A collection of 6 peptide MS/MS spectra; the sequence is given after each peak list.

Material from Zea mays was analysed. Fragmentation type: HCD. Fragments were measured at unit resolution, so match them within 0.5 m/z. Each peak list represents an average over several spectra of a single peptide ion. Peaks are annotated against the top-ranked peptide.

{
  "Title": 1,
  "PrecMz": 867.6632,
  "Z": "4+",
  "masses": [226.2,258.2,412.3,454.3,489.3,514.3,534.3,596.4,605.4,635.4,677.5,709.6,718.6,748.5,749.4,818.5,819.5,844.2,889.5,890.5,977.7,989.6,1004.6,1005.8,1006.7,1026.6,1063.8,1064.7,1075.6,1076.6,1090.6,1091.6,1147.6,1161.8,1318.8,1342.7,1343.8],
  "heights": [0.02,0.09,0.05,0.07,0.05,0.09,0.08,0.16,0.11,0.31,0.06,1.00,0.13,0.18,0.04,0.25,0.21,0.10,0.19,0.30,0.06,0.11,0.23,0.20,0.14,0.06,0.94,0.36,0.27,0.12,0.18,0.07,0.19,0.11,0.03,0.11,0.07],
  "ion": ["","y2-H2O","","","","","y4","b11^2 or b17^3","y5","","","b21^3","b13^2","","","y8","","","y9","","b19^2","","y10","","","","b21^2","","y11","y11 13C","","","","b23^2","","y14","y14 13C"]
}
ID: DVRVPTAEHSVEDAAHAPAGDPVAADAAAAAEEEK
Certainty: fairly confident
Modified residues: none; Formula: C145H227N43O56; Calculated monoisotopic mass: 3466.6237 Da

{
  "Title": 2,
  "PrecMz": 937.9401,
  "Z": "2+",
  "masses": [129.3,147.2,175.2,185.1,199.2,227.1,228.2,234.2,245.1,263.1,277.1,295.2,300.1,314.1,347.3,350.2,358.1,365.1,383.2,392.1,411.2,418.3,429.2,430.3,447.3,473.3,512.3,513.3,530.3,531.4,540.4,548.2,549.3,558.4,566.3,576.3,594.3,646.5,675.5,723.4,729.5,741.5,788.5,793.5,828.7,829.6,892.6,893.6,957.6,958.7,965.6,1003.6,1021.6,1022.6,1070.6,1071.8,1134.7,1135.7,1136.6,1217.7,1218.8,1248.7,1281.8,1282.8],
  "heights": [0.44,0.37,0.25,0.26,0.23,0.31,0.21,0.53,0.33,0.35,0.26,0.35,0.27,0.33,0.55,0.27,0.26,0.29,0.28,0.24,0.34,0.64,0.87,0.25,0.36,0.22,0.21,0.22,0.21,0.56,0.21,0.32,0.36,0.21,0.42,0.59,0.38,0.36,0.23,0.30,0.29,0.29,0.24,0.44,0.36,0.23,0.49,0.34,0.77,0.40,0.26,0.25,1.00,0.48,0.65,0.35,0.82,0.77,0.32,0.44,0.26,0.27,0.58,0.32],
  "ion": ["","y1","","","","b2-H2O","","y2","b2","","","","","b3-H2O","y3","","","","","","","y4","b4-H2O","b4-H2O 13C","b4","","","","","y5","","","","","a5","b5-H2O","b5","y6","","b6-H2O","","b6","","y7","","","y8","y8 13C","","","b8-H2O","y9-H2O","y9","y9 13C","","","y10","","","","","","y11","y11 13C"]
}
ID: EDSDFFIEVM(ox)DIALSK
Certainty: confident
Modified residues: oxidation on M10; Formula: C83H127N17O30S; Calculated monoisotopic mass: 1873.8655 Da

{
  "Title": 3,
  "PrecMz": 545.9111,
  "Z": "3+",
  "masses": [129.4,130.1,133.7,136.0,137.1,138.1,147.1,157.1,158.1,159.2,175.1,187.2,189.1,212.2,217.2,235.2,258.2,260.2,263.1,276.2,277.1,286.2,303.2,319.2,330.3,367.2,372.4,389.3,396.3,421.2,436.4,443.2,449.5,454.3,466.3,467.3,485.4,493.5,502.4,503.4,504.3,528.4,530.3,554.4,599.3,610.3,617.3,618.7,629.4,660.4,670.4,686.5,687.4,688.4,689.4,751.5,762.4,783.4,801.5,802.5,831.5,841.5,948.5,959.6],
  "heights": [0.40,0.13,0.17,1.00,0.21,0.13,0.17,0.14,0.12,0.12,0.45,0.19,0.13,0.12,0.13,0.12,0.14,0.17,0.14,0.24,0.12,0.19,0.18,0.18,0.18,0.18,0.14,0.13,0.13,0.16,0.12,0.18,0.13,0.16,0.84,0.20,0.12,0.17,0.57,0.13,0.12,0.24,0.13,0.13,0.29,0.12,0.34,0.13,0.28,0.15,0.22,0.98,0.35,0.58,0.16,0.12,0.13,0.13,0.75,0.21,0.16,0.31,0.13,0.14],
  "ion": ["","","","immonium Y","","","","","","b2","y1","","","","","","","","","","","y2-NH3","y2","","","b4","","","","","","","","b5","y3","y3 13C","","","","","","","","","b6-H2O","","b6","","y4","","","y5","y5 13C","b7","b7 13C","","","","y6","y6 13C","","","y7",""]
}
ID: ASHASYAFN(deam)GYYQR
Certainty: confident
Modified residues: deamidation on N9; Formula: C74H98N20O23; Calculated monoisotopic mass: 1634.7114 Da

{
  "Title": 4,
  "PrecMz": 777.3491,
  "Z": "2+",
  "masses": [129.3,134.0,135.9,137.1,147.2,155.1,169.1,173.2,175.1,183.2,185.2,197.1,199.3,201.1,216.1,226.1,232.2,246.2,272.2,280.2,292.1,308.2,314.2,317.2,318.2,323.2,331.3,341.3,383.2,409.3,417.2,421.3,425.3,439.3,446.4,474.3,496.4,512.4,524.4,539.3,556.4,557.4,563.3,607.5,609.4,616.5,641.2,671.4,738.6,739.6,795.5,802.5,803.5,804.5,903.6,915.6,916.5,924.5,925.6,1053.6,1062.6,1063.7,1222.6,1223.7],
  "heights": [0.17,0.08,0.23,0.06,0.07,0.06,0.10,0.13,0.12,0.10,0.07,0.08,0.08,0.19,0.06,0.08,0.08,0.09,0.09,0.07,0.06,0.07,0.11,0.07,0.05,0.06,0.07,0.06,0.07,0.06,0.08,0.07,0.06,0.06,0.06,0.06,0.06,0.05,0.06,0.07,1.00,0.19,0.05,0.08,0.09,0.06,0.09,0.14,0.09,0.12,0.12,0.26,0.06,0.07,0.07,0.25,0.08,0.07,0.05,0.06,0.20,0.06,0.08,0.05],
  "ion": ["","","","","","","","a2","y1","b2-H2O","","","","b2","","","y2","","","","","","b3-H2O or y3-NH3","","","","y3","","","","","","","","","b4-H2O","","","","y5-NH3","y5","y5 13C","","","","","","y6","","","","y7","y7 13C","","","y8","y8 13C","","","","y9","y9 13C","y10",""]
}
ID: EAMC(cam)FLMDPQVGR
Certainty: confident
Modified residues: carbamidomethylation on C4; Formula: C65H104N18O20S3; Calculated monoisotopic mass: 1552.6836 Da

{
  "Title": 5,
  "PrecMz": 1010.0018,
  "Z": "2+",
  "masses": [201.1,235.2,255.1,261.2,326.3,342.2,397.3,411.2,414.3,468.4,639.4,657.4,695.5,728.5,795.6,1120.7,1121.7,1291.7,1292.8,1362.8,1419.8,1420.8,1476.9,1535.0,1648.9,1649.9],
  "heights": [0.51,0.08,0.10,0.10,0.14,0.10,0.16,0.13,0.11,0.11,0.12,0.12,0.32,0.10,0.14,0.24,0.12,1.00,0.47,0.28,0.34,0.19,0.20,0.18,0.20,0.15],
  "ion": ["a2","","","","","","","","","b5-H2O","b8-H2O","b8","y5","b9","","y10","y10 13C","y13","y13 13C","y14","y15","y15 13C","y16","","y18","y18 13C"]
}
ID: DLAADGGGAGGGGIGVVEMLFR
Certainty: fairly confident
Modified residues: none; Formula: C86H139N25O29S; Calculated monoisotopic mass: 2017.9891 Da

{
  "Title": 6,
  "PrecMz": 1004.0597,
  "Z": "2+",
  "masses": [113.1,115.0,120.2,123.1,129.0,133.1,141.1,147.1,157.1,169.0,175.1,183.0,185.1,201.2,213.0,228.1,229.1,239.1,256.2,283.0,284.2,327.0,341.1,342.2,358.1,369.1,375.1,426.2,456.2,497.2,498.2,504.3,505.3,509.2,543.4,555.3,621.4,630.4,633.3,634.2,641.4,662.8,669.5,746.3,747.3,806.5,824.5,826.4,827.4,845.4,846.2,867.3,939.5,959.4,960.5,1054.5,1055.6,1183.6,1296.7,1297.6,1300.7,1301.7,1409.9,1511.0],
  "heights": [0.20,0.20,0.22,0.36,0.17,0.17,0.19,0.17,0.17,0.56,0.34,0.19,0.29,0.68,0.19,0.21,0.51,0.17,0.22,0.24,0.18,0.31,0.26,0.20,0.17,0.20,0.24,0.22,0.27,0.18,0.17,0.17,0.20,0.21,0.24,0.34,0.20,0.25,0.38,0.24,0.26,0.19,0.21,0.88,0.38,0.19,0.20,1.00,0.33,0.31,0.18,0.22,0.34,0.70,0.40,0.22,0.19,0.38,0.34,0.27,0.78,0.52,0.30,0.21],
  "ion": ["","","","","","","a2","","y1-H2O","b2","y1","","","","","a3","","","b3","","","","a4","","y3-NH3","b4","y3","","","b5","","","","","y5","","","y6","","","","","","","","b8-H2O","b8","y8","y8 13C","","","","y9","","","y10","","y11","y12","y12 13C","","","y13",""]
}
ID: APSLQTLLEDIPVSPAISR
Certainty: confident
Modified residues: none; Formula: C89H151N23O29; Calculated monoisotopic mass: 2006.1048 Da